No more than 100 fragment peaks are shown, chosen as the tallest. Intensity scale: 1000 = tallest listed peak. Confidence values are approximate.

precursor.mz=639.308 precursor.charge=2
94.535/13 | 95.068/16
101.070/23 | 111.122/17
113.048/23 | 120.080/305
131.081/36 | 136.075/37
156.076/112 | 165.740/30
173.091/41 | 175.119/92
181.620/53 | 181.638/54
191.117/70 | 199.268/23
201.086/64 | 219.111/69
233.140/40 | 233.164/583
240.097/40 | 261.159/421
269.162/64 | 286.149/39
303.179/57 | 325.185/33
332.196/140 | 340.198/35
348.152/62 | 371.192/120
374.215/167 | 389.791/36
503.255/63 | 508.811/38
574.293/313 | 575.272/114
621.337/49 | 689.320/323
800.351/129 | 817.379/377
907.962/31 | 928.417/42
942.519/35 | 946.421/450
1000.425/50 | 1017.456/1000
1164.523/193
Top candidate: IFAEQDAEAQR - 99%
Formula: C54H84N16O20 | Calculated mass: 1276.6048 Da | Intensity explained: 83% | Cleavages seen: 10 of 10 | Order not shown by the fragments: none
Peak assignments: y1 (175.12), y2 (303.18), y3 (374.22), y4 (503.26), y5 (574.29), y6 (689.32), y7 (817.38), y8 (946.42), y9 (1017.46), y10 (1164.52), b2 (261.16), b3 (332.20), y2-NH3 (286.15), y7-NH3 (800.35), y8-H2O (928.42), y9-NH3 (1000.43), a2 (233.16), internal AE-CO (173.09), internal FA-CO (191.12), internal AE (201.09), internal FA (219.11), internal FAE (348.15), Imm-Q (101.07), Imm-F (120.08)

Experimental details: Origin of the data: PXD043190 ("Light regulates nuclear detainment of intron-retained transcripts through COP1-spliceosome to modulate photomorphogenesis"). Source species: Arabidopsis thaliana. Sample details: genotype: DCS2 overexpression (YFP tag); treatment: immunoprecipitation bait DCS2 (YFP tag). The protease here was trypsin. MS2 spectra: HCD, acquired on Orbitrap Fusion.